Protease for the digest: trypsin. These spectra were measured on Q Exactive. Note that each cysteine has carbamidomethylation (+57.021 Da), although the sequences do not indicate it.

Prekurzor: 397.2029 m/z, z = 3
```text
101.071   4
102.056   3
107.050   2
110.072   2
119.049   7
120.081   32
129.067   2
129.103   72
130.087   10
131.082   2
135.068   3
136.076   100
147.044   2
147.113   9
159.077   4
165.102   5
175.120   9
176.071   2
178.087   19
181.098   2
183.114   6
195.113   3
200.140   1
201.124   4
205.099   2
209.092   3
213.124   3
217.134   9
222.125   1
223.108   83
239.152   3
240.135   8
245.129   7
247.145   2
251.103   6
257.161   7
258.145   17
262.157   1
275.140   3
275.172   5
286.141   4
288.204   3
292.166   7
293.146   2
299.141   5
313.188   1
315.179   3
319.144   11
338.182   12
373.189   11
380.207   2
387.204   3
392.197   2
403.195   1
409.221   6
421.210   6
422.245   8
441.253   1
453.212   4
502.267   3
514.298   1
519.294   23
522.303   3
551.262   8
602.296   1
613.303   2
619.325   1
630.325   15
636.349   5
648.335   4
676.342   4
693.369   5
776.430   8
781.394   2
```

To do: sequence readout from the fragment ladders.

Taking the precursor at m/z 397.2029 with its charge of 3+, we get a neutral mass of 1188.587 Da.

In the y series, reading runs from the C-terminus and begins at water plus a proton (19.018):
y1 147.113: +128.095 = K
y2 275.172: +128.059 = Q
y3 422.245: +147.073 = F
y4 519.294: +97.049 = P
y5 648.335: +129.041 = E
y6 776.430: +128.095 = K
MH+ minus the last y ion: 413.16 = a gap of unknown composition

From these steps alone: <413.16>KEPFQK.

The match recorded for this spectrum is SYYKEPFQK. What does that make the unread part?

Gap 413.16 -> SYY (413.159)
The whole peptide comes to 1188.582 Da, against 1188.587 measured.

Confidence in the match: very high
Assignments:
y1 147.113
y2 275.172
y3 422.245
y4 519.294
y5 648.335
y6 776.430
b2 251.103
y1-H2O 129.103
y1-NH3 130.087
y2-H2O 257.161
y2-NH3 258.145
y4-NH3 502.267
y5-H2O 630.325
y6-NH3^2 380.207
a2 223.108
internal PF-CO 217.134
internal PF 245.129
internal YK 292.166
internal PFQ 373.189
internal YKE 421.210
imm Q 101.071
imm E 102.056
imm F 120.081
imm Y 136.076
Probably co-isolated: TGNLSFR [z=2] - b2 159.077, y1 175.120, y3 409.221, y4 522.303, y5 636.349, y6 693.369